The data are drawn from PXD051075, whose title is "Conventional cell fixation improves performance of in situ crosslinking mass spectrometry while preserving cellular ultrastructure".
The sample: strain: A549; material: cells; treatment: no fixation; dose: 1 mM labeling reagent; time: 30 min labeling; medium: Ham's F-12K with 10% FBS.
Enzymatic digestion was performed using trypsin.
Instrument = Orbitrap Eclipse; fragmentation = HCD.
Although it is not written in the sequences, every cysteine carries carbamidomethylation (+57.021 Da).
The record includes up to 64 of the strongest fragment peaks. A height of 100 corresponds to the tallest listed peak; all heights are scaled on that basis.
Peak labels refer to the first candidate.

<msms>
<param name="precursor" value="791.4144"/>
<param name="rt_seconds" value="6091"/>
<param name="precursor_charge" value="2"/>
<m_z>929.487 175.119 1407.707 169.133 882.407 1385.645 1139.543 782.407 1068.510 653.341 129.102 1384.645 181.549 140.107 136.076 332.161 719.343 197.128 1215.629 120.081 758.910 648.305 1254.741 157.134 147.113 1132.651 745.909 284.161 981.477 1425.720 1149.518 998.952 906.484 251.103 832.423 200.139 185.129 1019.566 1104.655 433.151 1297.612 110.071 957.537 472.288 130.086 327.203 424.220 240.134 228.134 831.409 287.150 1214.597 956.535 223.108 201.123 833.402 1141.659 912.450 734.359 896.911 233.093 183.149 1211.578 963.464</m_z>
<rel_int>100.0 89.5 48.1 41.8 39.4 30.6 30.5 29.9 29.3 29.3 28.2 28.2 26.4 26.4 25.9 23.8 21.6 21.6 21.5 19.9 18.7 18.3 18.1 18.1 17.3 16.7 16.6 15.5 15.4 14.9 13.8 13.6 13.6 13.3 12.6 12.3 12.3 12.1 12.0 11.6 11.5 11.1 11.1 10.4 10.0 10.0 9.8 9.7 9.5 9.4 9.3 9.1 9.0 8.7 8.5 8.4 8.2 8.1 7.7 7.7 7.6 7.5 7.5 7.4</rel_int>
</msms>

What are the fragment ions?
y_1: 175.119
y_8: 929.487
b_2: 251.103
b_5: 653.341
b_8: 906.484
b_9: 1019.566
b_10: 1132.651
b_12: 1407.707
y_3-NH3: 433.151
y_10-NH3: 1215.629
b_2-H2O: 233.093
b_3-H2O: 332.161
a_2: 223.108
a_10: 1104.655
parent-H2O^2: 782.407
F immonium: 120.081
Y immonium: 136.076

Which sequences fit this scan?
YSVFRPGVLLCDR
Reliability: 99%

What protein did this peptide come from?
Protein HTATIP2 (HTATIP2, Q9BUP3, Homo sapiens), residues 162 to 174.

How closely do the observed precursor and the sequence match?
The calculated m/z comes out at 791.4139, for an error of +0.6 ppm.

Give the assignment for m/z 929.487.
The identity of the m/z 929.487 peak is y_8: the last 8 residues (PGVLLCDR), charge 1+.